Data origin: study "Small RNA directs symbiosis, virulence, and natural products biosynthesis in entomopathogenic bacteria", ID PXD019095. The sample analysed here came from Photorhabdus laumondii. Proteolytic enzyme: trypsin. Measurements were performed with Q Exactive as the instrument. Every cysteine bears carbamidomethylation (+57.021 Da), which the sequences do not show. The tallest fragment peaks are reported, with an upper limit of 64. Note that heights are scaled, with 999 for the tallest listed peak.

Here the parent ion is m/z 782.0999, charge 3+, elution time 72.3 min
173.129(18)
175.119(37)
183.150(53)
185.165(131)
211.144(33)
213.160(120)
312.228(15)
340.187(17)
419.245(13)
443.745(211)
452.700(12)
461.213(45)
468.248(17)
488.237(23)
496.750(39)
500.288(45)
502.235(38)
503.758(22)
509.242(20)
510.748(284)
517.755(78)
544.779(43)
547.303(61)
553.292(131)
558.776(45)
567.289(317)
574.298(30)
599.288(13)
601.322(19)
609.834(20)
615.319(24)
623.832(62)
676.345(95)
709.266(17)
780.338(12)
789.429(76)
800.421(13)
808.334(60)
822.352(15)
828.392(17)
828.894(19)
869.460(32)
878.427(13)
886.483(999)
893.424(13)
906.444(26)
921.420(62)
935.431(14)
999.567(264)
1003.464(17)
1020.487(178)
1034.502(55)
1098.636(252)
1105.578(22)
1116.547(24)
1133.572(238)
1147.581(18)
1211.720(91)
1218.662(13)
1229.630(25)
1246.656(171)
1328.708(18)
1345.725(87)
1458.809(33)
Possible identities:
* VIVNDHNNNLLVLPLEQMLR - high
Molecular formula: C103H174N30O30S | Explained intensity: 84% | Bond coverage: 13 of 19 | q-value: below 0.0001 | Protein match: Protein HflK (hflK, A0A6L9JV87) | Location: 333-352 | Taxon: Photorhabdus laumondii | Stretches of unproven order: V1-I2, N4-N8, M18-L19
Matched peaks: {"y1": 175.12, "y3": 419.25, "y4": 547.30, "y5": 676.35, "y6": 789.43, "y7": 886.48, "y7(2+)": 443.75, "y8": 999.57, "y8(2+)": 500.29, "y9": 1098.64, "y10": 1211.72, "b2": 213.16, "b3": 312.23, "b8": 906.44, "b9": 1020.49, "b9(2+)": 510.75, "b10": 1133.57, "b10(2+)": 567.29, "b11": 1246.66, "b11(2+)": 623.83, "b12": 1345.73, "b13": 1458.81, "y7-NH3": 869.46, "b9-NH3": 1003.46, "b9-NH3(2+)": 502.24, "b10-NH3": 1116.55, "b10-NH3(2+)": 558.78, "b11-NH3": 1229.63, "b11-NH3(2+)": 615.32, "b12-NH3": 1328.71, "a2": 185.17, "a10": 1105.58, "a11": 1218.66, "internal-LP-CO": 183.15, "internal-LP": 211.14, "internal-PLE": 340.19, "internal-PLEQ": 468.25, "internal-PLEQM": 599.29}